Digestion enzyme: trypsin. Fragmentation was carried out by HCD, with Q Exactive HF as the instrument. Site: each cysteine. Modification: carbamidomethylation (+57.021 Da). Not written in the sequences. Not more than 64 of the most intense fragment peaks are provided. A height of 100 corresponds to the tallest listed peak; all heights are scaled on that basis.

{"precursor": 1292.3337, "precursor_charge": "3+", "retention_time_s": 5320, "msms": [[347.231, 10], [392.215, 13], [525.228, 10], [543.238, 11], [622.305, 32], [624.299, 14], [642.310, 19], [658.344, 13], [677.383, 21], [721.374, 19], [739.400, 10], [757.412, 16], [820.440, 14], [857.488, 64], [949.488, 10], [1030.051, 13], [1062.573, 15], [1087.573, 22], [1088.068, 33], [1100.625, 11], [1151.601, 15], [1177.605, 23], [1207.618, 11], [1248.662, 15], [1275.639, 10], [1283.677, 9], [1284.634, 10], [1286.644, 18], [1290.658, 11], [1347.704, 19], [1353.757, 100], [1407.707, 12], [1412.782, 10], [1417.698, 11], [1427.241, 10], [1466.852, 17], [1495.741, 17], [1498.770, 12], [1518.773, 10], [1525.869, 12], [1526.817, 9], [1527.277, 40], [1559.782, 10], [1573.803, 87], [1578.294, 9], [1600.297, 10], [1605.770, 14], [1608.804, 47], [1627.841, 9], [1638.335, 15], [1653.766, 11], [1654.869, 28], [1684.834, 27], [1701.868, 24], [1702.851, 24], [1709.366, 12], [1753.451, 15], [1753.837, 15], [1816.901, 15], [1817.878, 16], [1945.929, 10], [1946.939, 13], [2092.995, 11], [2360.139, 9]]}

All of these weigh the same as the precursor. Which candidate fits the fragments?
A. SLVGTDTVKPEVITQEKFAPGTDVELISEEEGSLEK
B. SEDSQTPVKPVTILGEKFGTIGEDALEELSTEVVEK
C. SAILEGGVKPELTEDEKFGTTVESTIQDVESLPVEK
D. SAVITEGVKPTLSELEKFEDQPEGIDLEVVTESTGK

Candidate D, SAVITEGVKPTLSELEKFEDQPEGIDLEVVTESTGK.

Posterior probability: 99%
Interpreted peaks:
392.22 y4
622.31 y6
658.34 b7
721.37 y7
739.40 b8-H2O
757.41 b8
820.44 y8
949.49 y9
1030.05 b19++
1062.57 y10
1087.57 b20++
1088.07 b20++ isotope
1151.60 b21++
1177.61 y11
1284.63 b24-NH3++
1286.64 precursor-NH3+++
1347.70 y13
1412.78 b14
1495.74 y27++
1525.87 b15
1559.78 y28++
1573.80 y15
1600.30 y29-H2O++
1654.87 b16
1684.83 y16-NH3
1701.87 y16
1816.90 y17
1945.93 y18
1946.94 y18 isotope
2093.00 y19